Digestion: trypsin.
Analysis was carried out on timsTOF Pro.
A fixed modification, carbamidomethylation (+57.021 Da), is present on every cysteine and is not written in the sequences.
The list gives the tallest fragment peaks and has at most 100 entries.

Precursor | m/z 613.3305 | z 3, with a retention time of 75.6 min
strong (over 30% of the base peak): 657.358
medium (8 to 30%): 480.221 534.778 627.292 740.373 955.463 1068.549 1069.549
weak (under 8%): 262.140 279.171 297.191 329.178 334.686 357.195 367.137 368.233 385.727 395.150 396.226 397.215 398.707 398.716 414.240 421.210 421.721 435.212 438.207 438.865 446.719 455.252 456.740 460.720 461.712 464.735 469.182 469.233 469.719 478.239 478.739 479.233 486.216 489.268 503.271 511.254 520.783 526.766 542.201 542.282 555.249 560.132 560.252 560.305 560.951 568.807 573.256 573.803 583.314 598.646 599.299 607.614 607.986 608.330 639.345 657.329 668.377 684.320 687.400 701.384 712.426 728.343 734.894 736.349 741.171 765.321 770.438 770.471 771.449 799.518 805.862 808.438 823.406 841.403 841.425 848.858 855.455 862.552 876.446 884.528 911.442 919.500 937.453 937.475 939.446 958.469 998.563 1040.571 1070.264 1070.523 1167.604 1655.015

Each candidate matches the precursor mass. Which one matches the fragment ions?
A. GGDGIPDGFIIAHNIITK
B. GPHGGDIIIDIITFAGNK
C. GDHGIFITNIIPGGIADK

Choice C (GDHGIFITNIIPGGIADK). b and y ions matched: 0 for A, 0 for B and 15 for C.

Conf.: almost certain, 99%
What each peak is: 262.140 = y2, 367.137 = b4, 385.727 = y8 2+, 396.226 = int(PGGIA), 421.210 = b8 2+, 469.233 = b9-H2O 2+, 469.719 = b9-NH3 2+, 478.239 = b9 2+, 480.221 = b5, 511.254 = int(PGGIAD), 534.778 = b10 2+, 560.305 = y6, 599.299 = a6, 627.292 = b6, 639.345 = y7-H2O, 657.358 = y7, 740.373 = b7, 770.438 = y8, 823.406 = b8-H2O, 841.425 = b8, 919.500 = precursor 2+, 937.453 = b9-H2O, 955.463 = b9, 1068.549 = b10